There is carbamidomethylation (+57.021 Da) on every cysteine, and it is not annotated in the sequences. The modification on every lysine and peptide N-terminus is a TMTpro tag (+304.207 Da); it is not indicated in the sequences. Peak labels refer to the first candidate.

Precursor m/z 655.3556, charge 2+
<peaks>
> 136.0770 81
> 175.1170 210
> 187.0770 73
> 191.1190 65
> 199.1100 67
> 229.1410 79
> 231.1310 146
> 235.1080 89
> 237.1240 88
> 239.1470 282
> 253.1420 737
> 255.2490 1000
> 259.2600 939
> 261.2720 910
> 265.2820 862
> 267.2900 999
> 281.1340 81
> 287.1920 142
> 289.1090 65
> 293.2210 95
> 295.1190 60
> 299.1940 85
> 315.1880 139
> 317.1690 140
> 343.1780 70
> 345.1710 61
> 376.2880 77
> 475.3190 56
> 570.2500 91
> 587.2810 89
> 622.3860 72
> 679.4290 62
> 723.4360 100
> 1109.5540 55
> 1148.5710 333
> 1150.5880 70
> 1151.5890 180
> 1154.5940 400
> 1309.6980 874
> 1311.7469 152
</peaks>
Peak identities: 175.1170 (y1), 587.2810 (y5), 475.3190 (b2), 622.3860 (b3), 723.4360 (b4), 570.2500 (y5-17), 376.2880 (a1), 1309.6980 (precursor)
Peptide call: VAFTPEGER, probability 0.65
Neutral mass: 1308.697 Da

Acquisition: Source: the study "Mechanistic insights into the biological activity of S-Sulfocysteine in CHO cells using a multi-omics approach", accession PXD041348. The sample was taken from Cricetulus griseus. The sample: run type: fraction series; strain: CHO-K1 GS; material: cells; extract: tryptic peptides, high pH reversed-phase fraction; fraction: fraction 2. enzyme=trypsin. Recorded on timsTOF Pro.